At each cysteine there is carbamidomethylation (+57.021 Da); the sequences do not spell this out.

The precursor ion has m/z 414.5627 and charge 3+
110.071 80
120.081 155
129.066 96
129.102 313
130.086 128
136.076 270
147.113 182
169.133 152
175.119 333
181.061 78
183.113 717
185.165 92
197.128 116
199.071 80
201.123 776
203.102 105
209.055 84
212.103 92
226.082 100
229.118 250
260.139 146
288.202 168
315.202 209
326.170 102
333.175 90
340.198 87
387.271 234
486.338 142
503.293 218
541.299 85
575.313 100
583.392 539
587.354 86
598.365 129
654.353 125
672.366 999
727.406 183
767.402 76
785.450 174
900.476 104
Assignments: 147.113 (y1) | 333.175 (y3) | 575.313 (y5) | 672.366 (y6) | 785.450 (y7) | 900.476 (y8) | 229.118 (b2) | 129.102 (y1-H2O) | 130.086 (y1-NH3) | 654.353 (y6-H2O) | 201.123 (a2) | 326.170 (DLP internal) | 340.198 (PNK internal)
Candidates, best first:
- EVLDLPNKGEK [firm, 99%]
PTMs: none
Calculated mass: 1240.6663 Da
Share of listed intensity explained: 42%
Backbone bonds with an ion: 7 of 10
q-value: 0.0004
From protein: SFRICE_020526 (SFRICE_020526, A0A2H1VDS7)
Organism: Spodoptera frugiperda

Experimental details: Species in the dataset: Spodoptera frugiperda and Trichoplusia ni. Sample details: strain: Sf21; material: cells; extract: tryptic peptides, high pH reversed-phase prefractionated; method: MaxQuant Andromeda peak list, HCD FTMS. Protease used: trypsin. Peaks come from MaxQuant's processed lists, in which most multiply charged fragments are given as 1+.